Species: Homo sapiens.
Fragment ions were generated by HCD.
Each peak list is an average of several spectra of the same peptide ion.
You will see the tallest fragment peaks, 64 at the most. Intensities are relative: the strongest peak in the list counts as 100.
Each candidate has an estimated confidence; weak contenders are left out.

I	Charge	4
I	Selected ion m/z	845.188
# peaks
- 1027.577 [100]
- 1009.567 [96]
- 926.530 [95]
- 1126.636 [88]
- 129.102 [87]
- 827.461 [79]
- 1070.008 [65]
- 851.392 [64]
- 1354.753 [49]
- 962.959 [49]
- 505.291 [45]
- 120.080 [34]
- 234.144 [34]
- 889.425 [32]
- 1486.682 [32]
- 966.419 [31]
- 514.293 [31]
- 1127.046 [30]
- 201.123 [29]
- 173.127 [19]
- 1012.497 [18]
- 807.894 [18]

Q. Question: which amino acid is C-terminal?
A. Lysine, symbol K.

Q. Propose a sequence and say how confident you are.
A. (ac)-TDLLRSVVTVIDVFYKYTKQDGEC(cam)GTLSK (0.99)

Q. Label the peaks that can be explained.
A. b9 (1027.577); b9-H2O (1009.567); b8 (926.530); b10 (1126.636); y1-H2O (129.102); b7 (827.461); y18++ (1070.008); y8 (851.392); b12 (1354.753); y16++ (962.959); imm(F) (120.080); y2 (234.144); y15++ (889.425); y13 (1486.682); y9 (966.419); b9++ (514.293); VT internal (201.123); VT-CO internal (173.127); y17++ (1012.497); y14++ (807.894)

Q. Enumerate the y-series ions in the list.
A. y2, y8, y9, y13, y14, y15, y16, y17 and y18.

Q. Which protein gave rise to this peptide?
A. Filaggrin-2 (FLG2, Q5D862), residues 2 to 30.